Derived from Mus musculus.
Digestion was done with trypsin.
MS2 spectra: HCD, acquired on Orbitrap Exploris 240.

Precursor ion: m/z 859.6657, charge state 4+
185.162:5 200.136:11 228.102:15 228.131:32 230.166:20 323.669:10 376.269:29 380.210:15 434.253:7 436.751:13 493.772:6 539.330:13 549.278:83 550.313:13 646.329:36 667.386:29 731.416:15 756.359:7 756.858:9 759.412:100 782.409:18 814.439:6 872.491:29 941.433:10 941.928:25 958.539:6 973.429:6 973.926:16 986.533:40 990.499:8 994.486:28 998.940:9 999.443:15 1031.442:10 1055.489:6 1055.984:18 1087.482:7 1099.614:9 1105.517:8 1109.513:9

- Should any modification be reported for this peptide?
  Yes, the peptide is modified: a TMT 6/10/11-plex tag on the N-terminus, oxidation on M14, oxidation on M17 and a TMT 6/10/11-plex tag on K25.

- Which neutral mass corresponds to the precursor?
  It comes to 3434.634 Da, via (m/z − 1.00728) × 4.

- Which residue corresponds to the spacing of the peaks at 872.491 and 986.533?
  gap=114.042; residue=asparagine (N); residue mass=114.043

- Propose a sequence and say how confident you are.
  [TMT6plex]-GFDPLLNLVLDGTM[Oxidation]EYM[Oxidation]RDPDDQYK[TMT6plex] [almost certain, 99%]

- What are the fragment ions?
  internal-LN-CO at 200.136, internal-LN at 228.131, whole tag at 230.166, y1 at 376.269, b2 at 434.253, y2 at 539.330, b3 at 549.278, b4 at 646.329, y3 at 667.386, a5 at 731.416, b5 at 759.412, y4 at 782.409, b6 at 872.491, a7 at 958.539, b7 at 986.533, y6 at 994.486, b8 at 1099.614, y7 at 1109.513

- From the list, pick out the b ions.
  b2, b3, b4, b5, b6, b7 and b8.